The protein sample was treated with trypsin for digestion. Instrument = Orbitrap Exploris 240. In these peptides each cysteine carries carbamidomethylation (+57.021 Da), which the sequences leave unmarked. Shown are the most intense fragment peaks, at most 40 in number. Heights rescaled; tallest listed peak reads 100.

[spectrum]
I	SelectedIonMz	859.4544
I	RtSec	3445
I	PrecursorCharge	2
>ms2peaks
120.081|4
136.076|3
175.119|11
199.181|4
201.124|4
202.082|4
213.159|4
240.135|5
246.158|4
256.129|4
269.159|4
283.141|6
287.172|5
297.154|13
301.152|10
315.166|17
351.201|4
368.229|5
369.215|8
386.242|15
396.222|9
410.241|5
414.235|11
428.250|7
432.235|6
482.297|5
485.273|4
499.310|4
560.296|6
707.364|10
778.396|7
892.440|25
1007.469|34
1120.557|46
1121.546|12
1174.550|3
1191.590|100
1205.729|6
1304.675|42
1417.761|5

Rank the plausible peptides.
VGGSLIALDNAFQWAR, 99%

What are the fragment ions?
1191.590 y10; 1120.557 y9; 1304.675 y11; 1007.469 y8; 892.440 y7; 315.166 internal GGSL; 386.242 a5; 414.235 b5; 175.119 y1; 707.364 y5; 301.152 b4; 396.222 b5-H2O; 778.396 y6; 560.296 y4; 432.235 y3; 283.141 b4-H2O; 1417.761 y12; 246.158 y2; 202.082 internal GGS; 201.124 internal SL; 120.081 imm F

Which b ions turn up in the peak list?
b4 and b5.

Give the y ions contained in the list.
y1, y2, y3, y4, y5, y6, y7, y8, y9, y10, y11 and y12.

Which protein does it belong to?
Probable glucan 1,3-beta-glucosidase A (OLEA9_A051307, A0A8S0TCS7), residues 264 to 279.

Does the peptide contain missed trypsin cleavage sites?
No site was missed.